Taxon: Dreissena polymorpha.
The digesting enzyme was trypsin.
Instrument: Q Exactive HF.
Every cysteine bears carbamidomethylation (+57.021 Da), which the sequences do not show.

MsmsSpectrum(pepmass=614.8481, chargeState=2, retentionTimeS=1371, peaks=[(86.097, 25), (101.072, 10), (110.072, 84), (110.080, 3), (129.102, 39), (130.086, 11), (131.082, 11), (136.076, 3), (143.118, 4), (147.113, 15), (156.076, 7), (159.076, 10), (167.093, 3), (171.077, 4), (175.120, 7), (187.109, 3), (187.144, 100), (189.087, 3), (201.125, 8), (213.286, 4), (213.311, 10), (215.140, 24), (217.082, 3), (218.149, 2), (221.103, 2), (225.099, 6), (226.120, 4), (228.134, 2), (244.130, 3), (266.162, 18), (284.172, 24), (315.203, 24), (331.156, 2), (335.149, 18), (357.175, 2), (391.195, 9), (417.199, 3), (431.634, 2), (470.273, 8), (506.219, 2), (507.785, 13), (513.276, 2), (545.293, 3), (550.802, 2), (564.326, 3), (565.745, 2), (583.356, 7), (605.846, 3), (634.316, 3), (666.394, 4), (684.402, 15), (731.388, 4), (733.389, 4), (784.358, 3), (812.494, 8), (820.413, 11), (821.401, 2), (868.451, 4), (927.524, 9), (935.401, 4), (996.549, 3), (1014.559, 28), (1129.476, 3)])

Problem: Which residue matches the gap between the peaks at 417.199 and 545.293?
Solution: Peak-to-peak difference 128.094; matches lysine (K), residue mass 128.095.

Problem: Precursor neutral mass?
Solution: It comes to 1227.682 Da, via (m/z − 1.00728) × 2.

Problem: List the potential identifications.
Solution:
1. TLSDKTLSVHK: 0.99

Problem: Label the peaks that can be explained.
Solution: 86.097 is imm L/I | 110.072 is imm H | 129.102 is y1-H2O | 130.086 is y1-NH3 | 147.113 is y1 | 187.109 is internal SV | 187.144 is a2 | 201.125 is internal LS | 215.140 is b2 | 244.130 is internal DK | 266.162 is y2-H2O | 284.172 is y2 | 417.199 is b4 | 470.273 is y4 | 507.785 is y9++ | 545.293 is b5 | 564.326 is y10++ | 583.356 is y5 | 605.846 is p-H2O++ | 666.394 is y6-H2O | 684.402 is y6 | 812.494 is y7 | 927.524 is y8 | 996.549 is y9-H2O | 1014.559 is y9

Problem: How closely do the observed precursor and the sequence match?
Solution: Against the calculated m/z of 614.8484, the error is -0.5 ppm.

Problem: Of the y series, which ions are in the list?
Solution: y1, y2, y4, y5, y6, y7, y8, y9 and y10.

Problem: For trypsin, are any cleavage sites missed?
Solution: 1, located after K5.

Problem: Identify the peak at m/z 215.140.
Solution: m/z 215.140 is due to b2, that is, the first 2 residues (TL), charge 1+.